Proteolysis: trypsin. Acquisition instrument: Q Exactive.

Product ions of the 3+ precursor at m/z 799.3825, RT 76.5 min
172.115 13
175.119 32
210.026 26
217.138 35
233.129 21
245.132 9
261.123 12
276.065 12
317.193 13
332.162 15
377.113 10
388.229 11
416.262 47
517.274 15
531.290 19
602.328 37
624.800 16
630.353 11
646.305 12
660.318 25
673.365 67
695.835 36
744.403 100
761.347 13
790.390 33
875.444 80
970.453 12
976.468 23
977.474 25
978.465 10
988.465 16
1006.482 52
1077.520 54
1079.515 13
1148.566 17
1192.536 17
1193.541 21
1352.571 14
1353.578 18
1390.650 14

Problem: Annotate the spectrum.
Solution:
y1: 175.119
int(PY-CO): 233.129
int(PY): 261.123
y3: 317.193
int(PYA): 332.162
y4: 416.262
y5: 531.290
y6: 602.328
b11++: 624.800
b12++: 660.318
y7: 673.365
b13++: 695.835
y8: 744.403
b14++: 761.347
y9: 875.444
b9-H2O: 970.453
b9: 988.465
y10: 1006.482
y11: 1077.520
y12: 1148.566
b13: 1390.650

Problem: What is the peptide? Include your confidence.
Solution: VKADRDESSPYAAMMAAADVAAR, 99%